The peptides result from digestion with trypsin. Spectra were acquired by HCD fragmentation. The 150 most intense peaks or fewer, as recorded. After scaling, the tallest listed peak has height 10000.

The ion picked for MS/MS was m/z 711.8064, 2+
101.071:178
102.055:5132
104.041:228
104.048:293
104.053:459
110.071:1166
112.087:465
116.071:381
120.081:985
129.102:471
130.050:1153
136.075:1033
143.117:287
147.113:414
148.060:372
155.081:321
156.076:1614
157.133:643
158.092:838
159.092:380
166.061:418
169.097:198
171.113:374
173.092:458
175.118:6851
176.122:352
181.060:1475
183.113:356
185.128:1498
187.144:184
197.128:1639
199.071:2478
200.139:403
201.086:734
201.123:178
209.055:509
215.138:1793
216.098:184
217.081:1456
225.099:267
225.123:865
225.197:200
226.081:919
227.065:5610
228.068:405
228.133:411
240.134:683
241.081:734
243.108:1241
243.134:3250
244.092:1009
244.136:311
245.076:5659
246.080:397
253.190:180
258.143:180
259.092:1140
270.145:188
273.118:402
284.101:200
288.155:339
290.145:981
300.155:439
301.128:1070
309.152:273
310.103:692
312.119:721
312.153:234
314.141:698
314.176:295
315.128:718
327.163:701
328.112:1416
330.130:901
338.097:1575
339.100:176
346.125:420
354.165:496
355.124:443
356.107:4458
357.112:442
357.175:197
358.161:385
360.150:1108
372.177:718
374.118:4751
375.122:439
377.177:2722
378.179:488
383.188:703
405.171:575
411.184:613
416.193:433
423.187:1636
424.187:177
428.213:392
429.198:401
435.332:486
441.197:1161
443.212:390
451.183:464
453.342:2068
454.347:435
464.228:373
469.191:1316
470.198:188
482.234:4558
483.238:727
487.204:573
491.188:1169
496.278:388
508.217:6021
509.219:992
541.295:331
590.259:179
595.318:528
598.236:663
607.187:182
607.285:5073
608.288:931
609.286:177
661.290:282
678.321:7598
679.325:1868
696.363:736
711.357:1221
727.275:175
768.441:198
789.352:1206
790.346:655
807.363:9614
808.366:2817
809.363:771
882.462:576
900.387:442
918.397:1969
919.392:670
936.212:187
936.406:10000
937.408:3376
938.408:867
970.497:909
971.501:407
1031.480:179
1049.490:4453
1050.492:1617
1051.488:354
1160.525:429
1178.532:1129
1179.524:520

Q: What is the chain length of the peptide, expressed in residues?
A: Residues: 12.

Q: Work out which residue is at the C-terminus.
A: Arginine, i.e. R.

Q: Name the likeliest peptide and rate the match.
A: EN[Deamidated]ELEEAVMSDR
How sure: almost certain

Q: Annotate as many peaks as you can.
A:
mz,ion
936.406,y8
807.363,y7
678.321,y6
175.118,y1
508.217,y4
245.076,b2
227.065,b2-H2O
102.055,a1
607.285,y5
374.118,b3
356.107,b3-H2O
1049.490,y9
937.408,y8+i
243.134,int EL
808.366,y7+i
377.177,y3
918.397,y8-H2O
679.325,y6+i
215.138,int EL-CO
1050.492,y9+i
217.081,a2
469.191,b4-H2O
789.352,y7-H2O
491.188,y4-NH3
259.092,int EE
1178.532,y10
360.150,y3-NH3
509.219,y4+i
290.145,y2
608.288,y5+i
330.130,int EEA
938.408,y8+2i
225.123,int EL-H2O
158.092,y1-NH3
809.363,y7+2i
201.086,int EA
241.081,int EE-H2O
312.119,int EEA-H2O
372.177,int ELE
919.392,y8-H2O+i
598.236,b5-H2O
487.204,b4
354.165,int ELE-H2O
378.179,y3+i
112.087,imm(R-NH3)
104.053,imm(M)
173.092,int EA-CO
357.112,b3-H2O+i
375.122,b3+i
300.155,int EAV
1160.525,y10-H2O
346.125,a3
228.068,b2-H2O+i
273.118,y2-NH3
429.198,int EEAV
246.080,b2+i
443.212,int LEEA
358.161,int N[Deamidated]EL
171.113,int AV
1051.488,y9+2i
176.122,y1+i
244.136,int EL+i
143.117,int AV-CO
661.290,y6-NH3
470.198,b4-H2O+i
590.259,y5-NH3
1031.480,y9-H2O
609.286,y5+2i
727.275,b6-H2O

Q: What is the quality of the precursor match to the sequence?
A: The expected m/z is 711.8063, making the error +0.1 ppm.

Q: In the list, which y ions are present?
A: y1, y2, y3, y4, y5, y6, y7, y8, y9 and y10.

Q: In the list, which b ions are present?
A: b2, b3 and b4.